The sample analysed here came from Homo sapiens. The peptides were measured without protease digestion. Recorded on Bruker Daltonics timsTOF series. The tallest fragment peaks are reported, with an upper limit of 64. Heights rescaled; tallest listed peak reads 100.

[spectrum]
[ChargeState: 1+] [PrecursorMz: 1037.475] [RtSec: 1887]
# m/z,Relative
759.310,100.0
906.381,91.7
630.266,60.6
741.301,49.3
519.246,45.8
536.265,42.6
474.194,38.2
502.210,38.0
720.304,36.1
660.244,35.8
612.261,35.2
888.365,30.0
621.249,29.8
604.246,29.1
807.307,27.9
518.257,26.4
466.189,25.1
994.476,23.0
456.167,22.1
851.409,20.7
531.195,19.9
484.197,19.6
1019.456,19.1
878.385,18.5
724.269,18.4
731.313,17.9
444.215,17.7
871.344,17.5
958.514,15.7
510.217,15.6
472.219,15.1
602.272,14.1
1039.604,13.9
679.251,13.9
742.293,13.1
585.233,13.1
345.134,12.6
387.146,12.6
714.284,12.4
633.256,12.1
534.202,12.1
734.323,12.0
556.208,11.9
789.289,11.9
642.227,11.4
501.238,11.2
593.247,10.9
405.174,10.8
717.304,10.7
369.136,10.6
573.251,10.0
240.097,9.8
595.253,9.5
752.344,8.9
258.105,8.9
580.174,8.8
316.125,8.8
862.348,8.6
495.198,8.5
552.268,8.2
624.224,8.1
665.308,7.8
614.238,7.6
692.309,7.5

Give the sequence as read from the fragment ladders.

Neutral precursor mass: 1036.468 Da, from m/z 1037.475 at charge 1+.

y ladder as read from the C-terminus, with water plus a proton (19.018) as the base:
y(n) 536.265: +517.247 = an unresolved gap
y(n) 665.308: +129.043 = E
y(n) 752.344: +87.036 = S
y(n) 851.409: +99.065 = V
Going from the last y ion to the whole peptide (MH+): 186.07 = tentatively W, or A + D, or E + G, order unknown

b ions, from the N-terminus, starting at a proton (1.007):
b(n) 502.210: +501.203 = an unresolved gap
b(n) 630.266: +128.056 = Q
b(n) 759.310: +129.044 = E
b(n) 906.381: +147.071 = F
What is left from the last b ion to MH+ less water: 113.08 = L/I

These steps get as far as {186.07}VSEQEFL, leaving the gaps open. Read L as L or I.

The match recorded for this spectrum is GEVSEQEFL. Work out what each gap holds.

186.07: GE, 186.064 by calculation
Calculated mass 1036.471 Da; observed 1036.468 Da.

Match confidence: confident
Marked peaks:
EQ-18 internal: 240.097
EQ internal: 258.105
SEQ internal: 345.134
EQE-18 internal: 369.136
EQE internal: 387.146
QEF internal: 405.174
b5-18: 484.197
b5: 502.210
y4-18: 518.257
y4-17: 519.246
y4: 536.265
a6: 602.272
b6-18: 612.261
b6: 630.266
y5: 665.308
a7: 731.313
y6-18: 734.323
b7-18: 741.301
b7-17: 742.293
y6: 752.344
b7: 759.310
y7: 851.409
a8: 878.385
b8-18: 888.365
b8: 906.381
p-18: 1019.456